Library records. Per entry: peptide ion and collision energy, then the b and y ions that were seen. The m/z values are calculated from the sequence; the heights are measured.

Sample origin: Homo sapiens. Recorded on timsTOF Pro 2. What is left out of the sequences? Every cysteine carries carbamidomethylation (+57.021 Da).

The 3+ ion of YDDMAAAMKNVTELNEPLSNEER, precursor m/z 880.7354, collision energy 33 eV
422.712 28 y7(2+)
544.254 78 y9(2+)
634.279 77 y5
667.239 57 b6
720.810 81 b13(2+)
747.363 31 y6
777.352 36 b14(2+)
834.374 60 b15(2+)
844.416 85 y7
886.445 85 y15(2+)
898.895 100 b16(2+)
973.458 26 y8
1003.964 53 b18(2+)
1047.479 25 b19(2+)
1058.521 60 y19(2+)
1087.501 43 y9

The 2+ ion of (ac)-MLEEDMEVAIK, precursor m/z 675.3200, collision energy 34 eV
287.142 41 b2
331.234 43 y3
416.185 42 b3
430.302 53 y4
545.228 36 b4
559.345 70 y5
660.255 48 b5
690.385 100 y6
791.295 9 b6
805.412 58 y7
920.338 9 b7
934.455 35 y8
1019.406 60 b8
1063.498 56 y9
1176.582 22 y10

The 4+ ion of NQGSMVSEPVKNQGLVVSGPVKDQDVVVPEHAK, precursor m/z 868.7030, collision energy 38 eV
243.109 66 b2
300.130 26 b3
355.209 40 y3
387.162 40 b4
518.203 36 b5
581.304 64 y5
617.271 21 b6
636.306 35 b12(2+)
680.373 46 y6
682.862 36 y12(2+)
700.335 27 b13(2+)
704.303 23 b7
728.846 29 b14(2+)
779.441 39 y7
780.923 33 y14(2+)
785.388 44 b15(2+)
809.433 51 y15(2+)
833.346 30 b8
834.922 26 b16(2+)
852.949 45 y16(2+)
878.509 23 y8
884.457 33 b17(2+)
902.484 100 y17(2+)
927.973 53 b18(2+)
952.018 36 y18(2+)
956.483 24 b19(2+)
993.536 5 y9
1029.467 17 b10
1037.071 28 y20(2+)
1118.591 8 b22(2+)
1121.595 24 y10
1157.562 11 b11
1158.121 17 y22(2+)
1236.622 22 y11
1271.605 11 b12
1297.648 23 b25(2+)
1569.769 5 b15
1668.837 13 b16

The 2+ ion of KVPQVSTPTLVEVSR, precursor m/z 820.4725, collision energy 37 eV
228.171 15 b2
262.151 12 y2
325.223 3 b3
361.219 30 y3
453.282 13 b4
490.262 30 y4
552.350 52 b5
589.330 10 y5
639.382 7 b6
702.414 17 y6
740.430 28 b7
803.462 21 y7
900.515 100 y8
938.531 10 b9
1001.563 47 y9
1051.615 8 b10
1088.595 70 y10
1150.683 10 b11
1187.663 32 y11
1279.726 6 b12
1315.722 11 y12
1412.774 36 y13
1465.826 9 b14
1511.843 10 y14

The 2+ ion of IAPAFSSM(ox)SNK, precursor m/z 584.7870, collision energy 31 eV
282.181 61 b3
348.188 52 y3
353.218 52 b4
495.223 53 y4
500.287 40 b5
582.255 44 y5
669.287 42 y6
674.351 35 b7
816.356 60 y7
821.386 18 b8
887.393 55 y8
908.418 36 b9
984.445 100 y9
1055.483 38 y10

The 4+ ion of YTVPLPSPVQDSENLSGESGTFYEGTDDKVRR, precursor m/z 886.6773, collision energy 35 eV
265.118 57 b2
364.187 26 b3
394.722 36 y6(2+)
461.239 33 b4
574.324 82 b5
619.810 43 y10(2+)
671.376 23 b6
673.410 37 y5
693.344 28 y11(2+)
743.868 49 y12(2+)
758.408 68 b7
772.379 44 y13(2+)
815.895 31 y14(2+)
855.461 27 b8
880.416 57 y15(2+)
908.927 99 y16(2+)
952.443 100 y17(2+)
954.529 14 b9
1008.985 23 y18(2+)
1066.006 80 y19(2+)
1082.588 32 b10
1130.527 35 y20(2+)
1174.043 18 y21(2+)
1197.615 6 b11
1231.557 47 y22(2+)
1284.647 13 b12
1295.586 26 y23(2+)
1413.690 22 b13
1485.689 25 y27(2+)
1486.729 40 y12
1527.733 16 b14
1640.817 14 b15

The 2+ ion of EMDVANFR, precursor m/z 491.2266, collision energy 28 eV
322.187 14 y2
376.117 15 b3
436.230 24 y3
475.186 9 b4
507.267 50 y4
606.336 28 y5
721.363 100 y6
852.403 12 y7

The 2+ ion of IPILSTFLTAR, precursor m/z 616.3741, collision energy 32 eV
211.144 17 b2
324.228 44 b3
347.204 21 y3
437.312 22 b4
460.288 17 y4
524.344 27 b5
607.356 18 y5
625.392 10 b6
708.404 10 y6
772.460 16 b7
795.436 100 y7
885.544 3 b8
908.520 70 y8
986.592 7 b9
1021.604 43 y9
1118.657 19 y10

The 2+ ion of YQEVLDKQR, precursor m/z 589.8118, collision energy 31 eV
292.129 77 b2
303.178 100 y2
421.172 35 b3
431.272 57 y3
520.240 18 b4
546.299 23 y4
659.383 85 y5
748.351 39 b6
758.452 98 y6
887.495 86 y7

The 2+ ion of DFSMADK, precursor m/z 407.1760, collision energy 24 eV
262.140 29 y2
263.103 14 b2
333.177 15 y3
350.135 30 b3
464.217 64 y4
551.249 100 y5
698.318 19 y6

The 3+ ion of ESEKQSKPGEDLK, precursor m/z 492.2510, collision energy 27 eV
260.197 22 y2
329.674 40 y6(2+)
346.124 29 b3
375.224 36 y3
457.733 36 b8(2+)
474.219 10 b4
486.243 66 b9(2+)
501.267 4 y9(2+)
561.288 42 y5
565.314 40 y10(2+)
602.278 26 b5
608.278 47 b11(2+)
629.836 27 y11(2+)
658.341 100 y6
664.820 27 b12(2+)
673.352 19 y12(2+)
689.310 16 b6
786.436 21 y7
817.405 10 b7
873.468 6 y8
914.458 18 b8
1001.526 17 y9
1215.549 13 b11

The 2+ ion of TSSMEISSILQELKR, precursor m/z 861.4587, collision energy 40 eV
303.214 28 y2
416.298 21 y3
536.202 18 b5
649.286 77 b6
673.399 37 y5
786.483 100 y6
986.599 22 y8
1049.518 47 b10
1073.631 34 y9
1186.715 34 y10

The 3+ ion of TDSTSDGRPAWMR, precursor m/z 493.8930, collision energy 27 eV
217.082 7 b2
304.114 3 b3
437.229 26 y7(2+)
492.239 6 y3
494.743 14 y8(2+)
538.259 33 y9(2+)
563.276 10 y4
588.783 15 y10(2+)
632.299 100 y11(2+)
660.329 19 y5
689.812 53 y12(2+)
873.451 5 y7
1075.510 1 y9

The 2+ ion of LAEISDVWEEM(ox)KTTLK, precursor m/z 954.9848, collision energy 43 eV
260.197 28 y2
427.255 50 b4
462.292 100 y4
728.383 46 b7
737.423 35 y6
866.465 38 y7
914.462 35 b8
995.508 35 y8
1395.682 38 y11